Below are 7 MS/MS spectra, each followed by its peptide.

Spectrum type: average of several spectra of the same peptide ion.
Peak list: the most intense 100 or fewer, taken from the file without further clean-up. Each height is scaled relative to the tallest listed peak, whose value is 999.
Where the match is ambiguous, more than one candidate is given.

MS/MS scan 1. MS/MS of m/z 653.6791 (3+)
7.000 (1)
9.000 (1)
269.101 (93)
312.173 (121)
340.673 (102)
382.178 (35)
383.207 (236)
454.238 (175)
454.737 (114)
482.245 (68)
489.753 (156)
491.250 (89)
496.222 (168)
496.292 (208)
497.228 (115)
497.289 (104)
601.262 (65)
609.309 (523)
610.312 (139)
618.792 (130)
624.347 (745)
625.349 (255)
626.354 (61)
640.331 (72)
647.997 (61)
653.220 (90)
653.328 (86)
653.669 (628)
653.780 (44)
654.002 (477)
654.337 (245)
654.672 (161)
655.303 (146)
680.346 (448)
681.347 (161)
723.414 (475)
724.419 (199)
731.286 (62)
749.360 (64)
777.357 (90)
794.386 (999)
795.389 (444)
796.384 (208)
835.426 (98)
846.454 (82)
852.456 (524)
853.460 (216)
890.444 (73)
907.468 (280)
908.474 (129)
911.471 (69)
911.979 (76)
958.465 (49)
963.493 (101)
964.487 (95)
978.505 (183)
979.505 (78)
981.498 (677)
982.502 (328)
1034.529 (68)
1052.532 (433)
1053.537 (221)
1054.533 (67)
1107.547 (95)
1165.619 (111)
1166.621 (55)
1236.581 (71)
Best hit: HMLNLANLAEEVQIAHR
Estimated confidence: near certain
Close rivals: n/a
Modified residues: none
Bonds covered: 14 of 16
Protein: Phosphoenolpyruvate carboxylase 1 (PEP1, P04711)
Peak identities: y2 at 312.173; y3 at 383.207; y4 at 496.292; y5 at 624.347; y6 at 723.414; y7 at 852.456; y8 at 981.498; y8^2 at 491.250; y9 at 1052.532; y10 at 1165.619; y11^2 at 640.331; y16^2 at 911.471; b2 at 269.101; b4 at 496.222; b5 at 609.309; b6 at 680.346; b6^2 at 340.673; b7 at 794.386; b8 at 907.468; b8^2 at 454.238; b9 at 978.505; b9^2 at 489.753; b10 at 1107.547; b11 at 1236.581; b11^2 at 618.792; y7-NH3 at 835.426; y8-H2O at 963.493; y8-H2O^2 at 482.245; y9-H2O at 1034.529; b7-NH3 at 777.357; b8-NH3 at 890.444; precursor-NH3^3 at 647.997; precursor^3 at 653.669; b8^2 M+1 at 454.737; b4 M+1 at 497.228; y4 M+1 at 497.289; b5 M+1 at 610.312; y5 M+1 at 625.349; y5 M+2 at 626.354; precursor^3 M+1 at 654.002; precursor^3 M+2 at 654.337; precursor^3 M+3 at 654.672; b6 M+1 at 681.347; y6 M+1 at 724.419; b7 M+1 at 795.389; b7 M+2 at 796.384; y7 M+1 at 853.460; b8 M+1 at 908.474; y16^2 M+1 at 911.979; y8-H2O M+1 at 964.487; b9 M+1 at 979.505; y8 M+1 at 982.502; y9 M+1 at 1053.537; y9 M+2 at 1054.533; y10 M+1 at 1166.621

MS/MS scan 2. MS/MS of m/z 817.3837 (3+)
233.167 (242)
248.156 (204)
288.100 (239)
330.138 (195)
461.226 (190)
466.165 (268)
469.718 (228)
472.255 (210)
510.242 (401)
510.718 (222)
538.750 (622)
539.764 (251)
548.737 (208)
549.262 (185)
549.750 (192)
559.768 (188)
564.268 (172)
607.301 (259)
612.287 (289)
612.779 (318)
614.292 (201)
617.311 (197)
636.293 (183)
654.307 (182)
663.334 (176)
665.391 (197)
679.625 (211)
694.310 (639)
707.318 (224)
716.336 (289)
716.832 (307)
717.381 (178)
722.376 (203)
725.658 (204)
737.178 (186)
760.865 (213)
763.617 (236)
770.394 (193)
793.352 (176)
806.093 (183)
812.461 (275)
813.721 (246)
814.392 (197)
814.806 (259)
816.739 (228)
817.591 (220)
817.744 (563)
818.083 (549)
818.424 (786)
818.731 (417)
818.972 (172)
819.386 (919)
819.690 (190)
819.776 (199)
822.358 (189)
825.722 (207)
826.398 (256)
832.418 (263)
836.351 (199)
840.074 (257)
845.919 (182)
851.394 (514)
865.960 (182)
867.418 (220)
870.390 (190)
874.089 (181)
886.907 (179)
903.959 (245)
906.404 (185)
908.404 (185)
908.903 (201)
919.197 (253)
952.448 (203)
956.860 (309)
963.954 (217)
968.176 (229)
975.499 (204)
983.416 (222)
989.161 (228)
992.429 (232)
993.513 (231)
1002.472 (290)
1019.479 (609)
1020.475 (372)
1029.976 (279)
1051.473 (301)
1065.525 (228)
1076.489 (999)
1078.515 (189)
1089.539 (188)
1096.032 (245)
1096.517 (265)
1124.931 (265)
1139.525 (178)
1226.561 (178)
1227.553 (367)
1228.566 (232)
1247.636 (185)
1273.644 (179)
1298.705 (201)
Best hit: KFSGDTPYSLMFGPDIC[Carbamidomethyl]GTQTK
Estimated confidence: very likely
Close rivals: n/a
Modified residues: carbamidomethylation on C17
Bonds covered: 10 of 21
Peak identities: y2 at 248.156; y6 at 694.310; y9 at 1019.479; y9^2 at 510.242; y10 at 1076.489; y10^2 at 538.750; y11^2 at 612.287; y20^3 at 725.658; b6 at 636.293; b9 at 983.416; b10 at 1096.517; b11 at 1227.553; b11^2 at 614.292; b13^2 at 716.336; b15^2 at 822.358; y9-NH3 at 1002.472; b10-H2O at 1078.515; b10-H2O^2 at 539.764; b13-H2O^2 at 707.318; b16-NH3^2 at 870.390; y11^2 M+1 at 612.779; b13^2 M+1 at 716.832; y9 M+1 at 1020.475; b11 M+1 at 1228.566

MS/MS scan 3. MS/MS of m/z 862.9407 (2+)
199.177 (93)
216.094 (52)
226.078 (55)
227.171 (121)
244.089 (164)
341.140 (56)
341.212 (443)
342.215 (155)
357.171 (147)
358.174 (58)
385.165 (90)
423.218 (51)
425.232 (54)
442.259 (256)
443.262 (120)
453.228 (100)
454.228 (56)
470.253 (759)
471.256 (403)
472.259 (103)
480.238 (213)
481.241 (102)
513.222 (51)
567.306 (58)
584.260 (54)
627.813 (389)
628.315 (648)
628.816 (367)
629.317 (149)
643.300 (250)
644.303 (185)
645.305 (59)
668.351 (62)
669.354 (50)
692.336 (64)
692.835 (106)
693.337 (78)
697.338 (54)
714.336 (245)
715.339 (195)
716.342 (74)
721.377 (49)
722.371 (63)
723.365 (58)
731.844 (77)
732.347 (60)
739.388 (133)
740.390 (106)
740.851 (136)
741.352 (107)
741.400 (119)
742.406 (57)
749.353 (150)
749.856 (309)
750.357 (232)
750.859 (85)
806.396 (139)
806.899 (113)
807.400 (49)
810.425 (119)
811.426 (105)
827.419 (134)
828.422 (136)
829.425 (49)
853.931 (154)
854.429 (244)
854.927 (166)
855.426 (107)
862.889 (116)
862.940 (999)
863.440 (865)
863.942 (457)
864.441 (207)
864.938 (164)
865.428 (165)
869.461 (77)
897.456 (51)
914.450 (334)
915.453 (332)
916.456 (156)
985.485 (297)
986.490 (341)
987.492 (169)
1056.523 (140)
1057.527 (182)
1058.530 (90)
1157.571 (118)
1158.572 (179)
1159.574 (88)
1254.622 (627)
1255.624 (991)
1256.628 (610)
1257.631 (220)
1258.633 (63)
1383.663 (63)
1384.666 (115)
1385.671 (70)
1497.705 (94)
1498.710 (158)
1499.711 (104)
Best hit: IIN[Deamidated]EPTAASLAYGFEK
Estimated confidence: near certain
Close rivals: n/a
Modified residues: deamidation on N3
Bonds covered: 13 of 15
Peak identities: y3 at 423.218; y4 at 480.238; y5 at 643.300; y6 at 714.336; y7 at 827.419; y8 at 914.450; y9 at 985.485; y10 at 1056.523; y11 at 1157.571; y12 at 1254.622; y12^2 at 627.813; y13 at 1383.663; y13^2 at 692.336; y15^2 at 806.396; b2 at 227.171; b4-H2O at 453.228; a2 at 199.177; precursor-H2O^2 at 853.931; precursor^2 at 862.940; b4-H2O M+1 at 454.228; y4 M+1 at 481.241; y5 M+1 at 644.303; y5 M+2 at 645.305; y13^2 M+1 at 692.835; y13^2 M+2 at 693.337; y6 M+1 at 715.339; y6 M+2 at 716.342; y15^2 M+1 at 806.899; y15^2 M+2 at 807.400; y7 M+1 at 828.422; y7 M+2 at 829.425; precursor-H2O^2 M+1 at 854.429; precursor-H2O^2 M+2 at 854.927; precursor-H2O^2 M+3 at 855.426; precursor^2 M+1 at 863.440; precursor^2 M+2 at 863.942; precursor^2 M+3 at 864.441; y8 M+1 at 915.453; y8 M+2 at 916.456; y9 M+1 at 986.490; y9 M+2 at 987.492; y10 M+1 at 1057.527; y10 M+2 at 1058.530

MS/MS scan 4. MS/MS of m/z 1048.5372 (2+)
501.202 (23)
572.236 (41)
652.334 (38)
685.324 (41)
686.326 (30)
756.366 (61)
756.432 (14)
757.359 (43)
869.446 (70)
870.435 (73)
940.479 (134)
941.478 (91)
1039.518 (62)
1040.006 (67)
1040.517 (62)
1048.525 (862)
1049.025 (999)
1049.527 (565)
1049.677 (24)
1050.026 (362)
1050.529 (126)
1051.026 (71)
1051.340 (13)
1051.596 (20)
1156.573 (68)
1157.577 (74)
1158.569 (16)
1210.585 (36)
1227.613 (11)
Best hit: HFTDAIALAPGNHVLYSNR
Estimated confidence: very likely
Close rivals: n/a
Modified residues: none
Bonds covered: 7 of 18
Peak identities: y5 at 652.334; y10 at 1156.573; y11 at 1227.613; b4 at 501.202; b5 at 572.236; b6 at 685.324; b7 at 756.366; b8 at 869.446; b9 at 940.479; y7-H2O at 870.435; y11-NH3 at 1210.585; precursor-H2O^2 at 1039.518; precursor-NH3^2 at 1040.006; precursor^2 at 1048.525; b6 M+1 at 686.326; b7 M+1 at 757.359; b9 M+1 at 941.478; precursor-NH3^2 M+1 at 1040.517; precursor^2 M+1 at 1049.025; precursor^2 M+2 at 1049.527; precursor^2 M+3 at 1050.026; y10 M+1 at 1157.577; y10 M+2 at 1158.569

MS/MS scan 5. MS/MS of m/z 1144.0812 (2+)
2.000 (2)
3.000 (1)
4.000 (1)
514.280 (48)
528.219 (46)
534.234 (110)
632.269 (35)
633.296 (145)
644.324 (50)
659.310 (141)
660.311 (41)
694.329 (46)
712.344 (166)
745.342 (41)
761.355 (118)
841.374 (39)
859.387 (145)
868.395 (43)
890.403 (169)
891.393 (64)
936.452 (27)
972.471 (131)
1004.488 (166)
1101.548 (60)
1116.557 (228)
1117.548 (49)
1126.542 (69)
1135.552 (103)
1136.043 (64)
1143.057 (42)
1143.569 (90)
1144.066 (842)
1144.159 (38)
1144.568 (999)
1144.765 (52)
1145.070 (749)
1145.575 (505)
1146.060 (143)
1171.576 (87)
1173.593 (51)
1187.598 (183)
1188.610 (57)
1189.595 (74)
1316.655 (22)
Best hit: LESLSEAELQALLEQVEEEK
Estimated confidence: very likely
Close rivals: n/a
Modified residues: none
Bonds covered: 9 of 19
Peak identities: y4 at 534.234; y5 at 633.296; y6 at 761.355; y7 at 890.403; y9 at 1116.557; y10 at 1187.598; b6 at 659.310; b8 at 859.387; b9 at 972.471; b11 at 1171.576; b7-H2O at 712.344; b8-H2O at 841.374; a11 at 1143.569; precursor-NH3^2 at 1135.552; precursor^2 at 1144.066; b6 M+1 at 660.311; y7 M+1 at 891.393; y9 M+1 at 1117.548; precursor-NH3^2 M+1 at 1136.043; precursor^2 M+1 at 1144.568; precursor^2 M+2 at 1145.070; precursor^2 M+3 at 1145.575; y10 M+1 at 1188.610; y10 M+2 at 1189.595

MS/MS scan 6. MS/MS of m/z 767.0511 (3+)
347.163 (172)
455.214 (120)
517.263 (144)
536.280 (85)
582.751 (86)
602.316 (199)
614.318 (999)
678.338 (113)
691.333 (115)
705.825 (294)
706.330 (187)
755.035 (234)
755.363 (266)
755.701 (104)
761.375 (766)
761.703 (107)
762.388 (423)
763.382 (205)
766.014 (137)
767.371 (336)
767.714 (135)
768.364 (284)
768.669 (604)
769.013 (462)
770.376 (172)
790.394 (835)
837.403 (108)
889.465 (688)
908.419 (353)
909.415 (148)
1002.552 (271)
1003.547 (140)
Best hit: KDLYGNVVLSGGSTM[Oxidation]FPGIGDR
Estimated confidence: very likely
Close rivals: n/a
Modified residues: oxidation on M15
Bonds covered: 10 of 21
Peak identities: y3 at 347.163; y5 at 517.263; y6 at 614.318; y7 at 761.375; y8 at 908.419; y14^2 at 705.825; b6 at 691.333; b7 at 790.394; b8 at 889.465; b9 at 1002.552; b12^2 at 602.316; y14^2 M+1 at 706.330; y7 M+1 at 762.388; y7 M+2 at 763.382; y8 M+1 at 909.415; b9 M+1 at 1003.547

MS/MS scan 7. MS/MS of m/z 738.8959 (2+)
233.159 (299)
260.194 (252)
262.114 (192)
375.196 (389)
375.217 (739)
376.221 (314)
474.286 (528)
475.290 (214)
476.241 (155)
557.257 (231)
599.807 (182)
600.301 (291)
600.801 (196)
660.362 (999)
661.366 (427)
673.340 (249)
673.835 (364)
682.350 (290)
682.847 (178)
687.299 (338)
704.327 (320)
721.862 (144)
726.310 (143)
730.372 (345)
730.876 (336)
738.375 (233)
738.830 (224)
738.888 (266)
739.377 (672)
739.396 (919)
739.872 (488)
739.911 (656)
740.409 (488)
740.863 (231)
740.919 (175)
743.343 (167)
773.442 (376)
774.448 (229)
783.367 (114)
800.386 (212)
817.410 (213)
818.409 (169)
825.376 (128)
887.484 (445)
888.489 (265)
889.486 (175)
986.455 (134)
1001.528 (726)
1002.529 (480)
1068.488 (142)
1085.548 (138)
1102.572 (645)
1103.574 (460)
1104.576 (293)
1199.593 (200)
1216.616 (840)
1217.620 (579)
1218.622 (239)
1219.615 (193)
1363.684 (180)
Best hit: IFNTNNLWVN[Deamidated]LK
Estimated confidence: near certain
Close rivals: n/a
Modified residues: deamidation on N10
Bonds covered: 10 of 11
Peak identities: y2 at 260.194; y3 at 375.217; y4 at 474.286; y5 at 660.362; y6 at 773.442; y7 at 887.484; y8 at 1001.528; y10 at 1216.616; y11 at 1363.684; y11^2 at 682.350; b3 at 375.196; b4 at 476.241; b6 at 704.327; b7 at 817.410; y10-H2O^2 at 599.807; y10-NH3^2 at 600.301; y11-H2O^2 at 673.340; y11-NH3^2 at 673.835; b6-NH3 at 687.299; b7-NH3 at 800.386; b8-NH3 at 986.455; a2 at 233.159; precursor-NH3^2 at 730.372; precursor^2 at 738.888; internal FN at 262.114; y3 M+1 at 376.221; y4 M+1 at 475.290; y10-NH3^2 M+1 at 600.801; y5 M+1 at 661.366; y11^2 M+1 at 682.847; precursor-NH3^2 M+1 at 730.876; y6 M+1 at 774.448; b7 M+1 at 818.409; y7 M+1 at 888.489; y7 M+2 at 889.486; y8 M+1 at 1002.529; y10 M+1 at 1217.620; y10 M+2 at 1218.622; y10 M+3 at 1219.615

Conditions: The sample derives from Zea mays. Peptide fragmentation: CID.